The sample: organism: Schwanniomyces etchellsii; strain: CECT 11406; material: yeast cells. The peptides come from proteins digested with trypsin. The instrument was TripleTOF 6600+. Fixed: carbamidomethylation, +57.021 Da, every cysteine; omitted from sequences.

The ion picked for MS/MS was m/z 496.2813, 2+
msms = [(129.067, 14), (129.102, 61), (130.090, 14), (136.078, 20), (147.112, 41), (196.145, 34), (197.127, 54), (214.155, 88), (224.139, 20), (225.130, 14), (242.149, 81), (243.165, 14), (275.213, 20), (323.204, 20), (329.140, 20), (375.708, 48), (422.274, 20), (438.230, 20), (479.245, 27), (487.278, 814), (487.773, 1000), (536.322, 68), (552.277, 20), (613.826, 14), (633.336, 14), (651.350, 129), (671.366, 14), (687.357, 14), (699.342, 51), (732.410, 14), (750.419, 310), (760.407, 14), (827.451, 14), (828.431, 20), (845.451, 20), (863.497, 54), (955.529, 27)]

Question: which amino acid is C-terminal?
K, lysine.

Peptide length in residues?
8 residues.

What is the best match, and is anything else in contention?
QIVDNFKK
How sure: firm, 99%

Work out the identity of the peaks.
129.102 y1-H2O; 147.112 y1; 214.155 a2; 224.139 b2-H2O; 242.149 b2; 275.213 y2; 323.204 b3-H2O; 375.708 y6++; 422.274 y3; 438.230 b4-H2O; 487.278 precursor-H2O++; 487.773 precursor-NH3++; 536.322 y4; 552.277 b5-H2O; 633.336 y5-H2O; 651.350 y5; 699.342 b6-H2O; 732.410 y6-H2O; 750.419 y6; 827.451 b7-H2O; 828.431 b7-NH3; 845.451 b7; 863.497 y7

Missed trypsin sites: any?
Missed cleavage count: 1; located after K7.

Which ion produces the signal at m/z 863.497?
At m/z 863.497: y7, corresponding to the last 7 residues (IVDNFKK), charge 1+.